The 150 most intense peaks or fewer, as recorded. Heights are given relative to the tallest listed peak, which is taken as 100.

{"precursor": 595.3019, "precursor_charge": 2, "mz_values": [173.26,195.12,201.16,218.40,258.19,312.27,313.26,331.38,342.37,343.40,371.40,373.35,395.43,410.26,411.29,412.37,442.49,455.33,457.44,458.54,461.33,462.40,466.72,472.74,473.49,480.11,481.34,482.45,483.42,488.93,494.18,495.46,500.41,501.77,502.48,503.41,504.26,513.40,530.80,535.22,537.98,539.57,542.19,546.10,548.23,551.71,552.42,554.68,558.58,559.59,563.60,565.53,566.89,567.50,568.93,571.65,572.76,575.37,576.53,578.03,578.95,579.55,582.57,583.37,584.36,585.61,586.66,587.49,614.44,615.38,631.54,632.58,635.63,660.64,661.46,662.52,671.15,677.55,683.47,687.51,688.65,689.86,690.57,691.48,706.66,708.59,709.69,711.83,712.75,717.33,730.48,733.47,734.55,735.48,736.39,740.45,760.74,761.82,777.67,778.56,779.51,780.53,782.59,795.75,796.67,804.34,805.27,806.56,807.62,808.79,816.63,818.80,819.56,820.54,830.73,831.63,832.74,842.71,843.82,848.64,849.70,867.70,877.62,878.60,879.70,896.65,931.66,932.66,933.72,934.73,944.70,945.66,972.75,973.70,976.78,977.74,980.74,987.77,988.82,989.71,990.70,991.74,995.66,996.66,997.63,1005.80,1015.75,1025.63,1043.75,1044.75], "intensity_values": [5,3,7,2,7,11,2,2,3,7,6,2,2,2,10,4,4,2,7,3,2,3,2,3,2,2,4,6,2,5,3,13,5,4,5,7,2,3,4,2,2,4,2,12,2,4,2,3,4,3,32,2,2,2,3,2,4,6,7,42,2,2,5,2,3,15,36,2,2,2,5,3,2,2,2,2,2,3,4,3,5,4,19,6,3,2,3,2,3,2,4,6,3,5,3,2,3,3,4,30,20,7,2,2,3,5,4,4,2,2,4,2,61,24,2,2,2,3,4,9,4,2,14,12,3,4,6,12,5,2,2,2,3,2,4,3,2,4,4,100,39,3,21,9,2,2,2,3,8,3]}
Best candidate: SLGLEDDEIAK
Confidence in the match: high, 99%
Molecular formula: C50H84N12O21
Calculated monoisotopic mass: 1188.5874 Da
Bond coverage: 7 of 10
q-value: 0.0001
Measured neutral mass: 1188.589 Da
Stretches of unproven order: S1-L2, I9-A10
Marked peaks: y9 at 989.71; y7 at 819.56; y9 iso1 at 990.70; prec-H2O^2 at 586.66; y7 iso1 at 820.54; y6 at 690.57; y9^2 at 495.46; y8 at 932.66; b10 at 1043.75; a4 at 343.40; b4 at 371.40; y6 iso1 at 691.48; b5-H2O at 482.45; y8 iso1 at 933.72; b5 at 500.41; y4-H2O at 442.49; b7 at 730.48; b10 iso1 at 1044.75; b10-H2O at 1025.63; b5-H2O iso1 at 483.42; y3 at 331.38

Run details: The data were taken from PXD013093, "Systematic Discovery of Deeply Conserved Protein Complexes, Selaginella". Origin (species): Selaginella moellendorffii. Sample conditions: run type: fraction series; material: green tissue; extract: native protein extract, size exclusion chromatography; fraction: SEC fraction 20. Protease: trypsin. MS used: Orbitrap Fusion Lumos. Fragment tolerance: 0.5 m/z.